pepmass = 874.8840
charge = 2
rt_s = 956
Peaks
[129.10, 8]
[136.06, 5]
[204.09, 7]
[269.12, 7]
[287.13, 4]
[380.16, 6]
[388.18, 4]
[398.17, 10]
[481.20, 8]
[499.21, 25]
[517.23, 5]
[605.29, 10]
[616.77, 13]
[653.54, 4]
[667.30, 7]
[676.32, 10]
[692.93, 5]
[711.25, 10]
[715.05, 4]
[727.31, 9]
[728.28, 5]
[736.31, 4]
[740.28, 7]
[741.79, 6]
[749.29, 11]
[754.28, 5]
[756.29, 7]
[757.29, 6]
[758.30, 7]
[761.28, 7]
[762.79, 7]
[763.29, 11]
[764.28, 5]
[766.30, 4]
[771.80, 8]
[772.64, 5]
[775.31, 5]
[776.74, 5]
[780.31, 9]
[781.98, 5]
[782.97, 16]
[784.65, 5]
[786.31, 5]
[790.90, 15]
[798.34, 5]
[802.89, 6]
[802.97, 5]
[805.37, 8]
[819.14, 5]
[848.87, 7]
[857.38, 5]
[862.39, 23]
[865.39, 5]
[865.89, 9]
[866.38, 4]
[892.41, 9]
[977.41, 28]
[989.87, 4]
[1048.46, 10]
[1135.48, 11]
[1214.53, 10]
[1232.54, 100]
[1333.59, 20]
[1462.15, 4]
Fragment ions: y7 (605.29) | y8 (676.32) | y9 (805.37) | y10 (862.39) | y11 (977.41) | y12 (1048.46) | y13 (1135.48) | y14 (1232.54) | y14(2+) (616.77) | y15 (1333.59) | y15(2+) (667.30) | b4 (287.13) | b6 (517.23) | y1-18 (129.10) | y14-18 (1214.53) | b4-18 (269.12) | b5-18 (398.17) | b6-18 (499.21) | prec-17(2+) (866.38)
Candidates:
1. AGGTETPSAN[+0.9840]GEAGGGESAK (prob. 99%)
Mods: deamidation on N10; Chemical formula: C68H109N21O33; Theoretical neutral mass: 1747.7497 Da; Share of listed intensity explained: 51%; Backbone bonds with an ion: 10 of 19; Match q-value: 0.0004; Order taken from the database: A1-T4, G14-K20

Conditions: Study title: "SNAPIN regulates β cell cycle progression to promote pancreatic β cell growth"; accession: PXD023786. Sample species: Mus musculus. Experimental condition: strain: Min6; material: pancreatic beta cell line cells; treatment: anti-Flag pull-down; extract: Flag immunoprecipitation eluate. The protease here was trypsin. Fragmentation: HCD; instrument: Orbitrap Fusion Lumos.